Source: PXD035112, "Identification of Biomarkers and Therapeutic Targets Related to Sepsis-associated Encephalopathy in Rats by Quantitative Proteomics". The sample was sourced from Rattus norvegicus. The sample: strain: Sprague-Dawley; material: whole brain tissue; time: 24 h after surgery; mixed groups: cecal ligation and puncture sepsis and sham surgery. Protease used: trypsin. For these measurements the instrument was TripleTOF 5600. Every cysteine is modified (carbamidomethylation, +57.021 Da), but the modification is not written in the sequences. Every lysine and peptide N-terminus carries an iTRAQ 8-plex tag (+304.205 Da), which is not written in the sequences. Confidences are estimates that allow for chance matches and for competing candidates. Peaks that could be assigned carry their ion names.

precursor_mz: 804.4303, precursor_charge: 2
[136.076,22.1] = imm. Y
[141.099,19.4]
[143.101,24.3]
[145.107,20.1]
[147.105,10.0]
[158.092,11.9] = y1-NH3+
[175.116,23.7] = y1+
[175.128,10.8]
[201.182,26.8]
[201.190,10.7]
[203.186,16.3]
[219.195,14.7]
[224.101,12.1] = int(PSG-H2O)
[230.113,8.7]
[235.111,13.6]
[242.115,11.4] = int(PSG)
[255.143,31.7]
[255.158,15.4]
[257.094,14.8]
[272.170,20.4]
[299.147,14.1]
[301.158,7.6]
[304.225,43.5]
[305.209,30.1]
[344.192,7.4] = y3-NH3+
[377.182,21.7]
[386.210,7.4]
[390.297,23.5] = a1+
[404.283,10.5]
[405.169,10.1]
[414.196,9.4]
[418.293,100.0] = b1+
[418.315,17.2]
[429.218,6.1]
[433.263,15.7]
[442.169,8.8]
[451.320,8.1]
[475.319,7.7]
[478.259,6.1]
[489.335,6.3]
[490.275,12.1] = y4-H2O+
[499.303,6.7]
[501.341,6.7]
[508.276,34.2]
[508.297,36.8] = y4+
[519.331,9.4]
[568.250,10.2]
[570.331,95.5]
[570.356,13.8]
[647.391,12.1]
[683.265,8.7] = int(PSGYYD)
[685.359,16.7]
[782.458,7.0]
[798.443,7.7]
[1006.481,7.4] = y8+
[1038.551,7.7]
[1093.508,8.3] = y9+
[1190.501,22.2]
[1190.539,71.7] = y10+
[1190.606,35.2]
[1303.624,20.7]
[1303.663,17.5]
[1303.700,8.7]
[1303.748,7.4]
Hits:
1. LPSGYYDFSVR	0.99
Calculated mass: 1606.8298 Da; Mass error: +10.1 ppm; Intensity explained: 30%; Source protein: Dolichyl-diphosphooligosaccharide--protein glycosyltransferase subunit 2 (Rpn2, P25235); Position in protein: 341-351; Precursor neutral mass: 1606.846 Da; Stretches of unproven order: G4-D7, F8-V10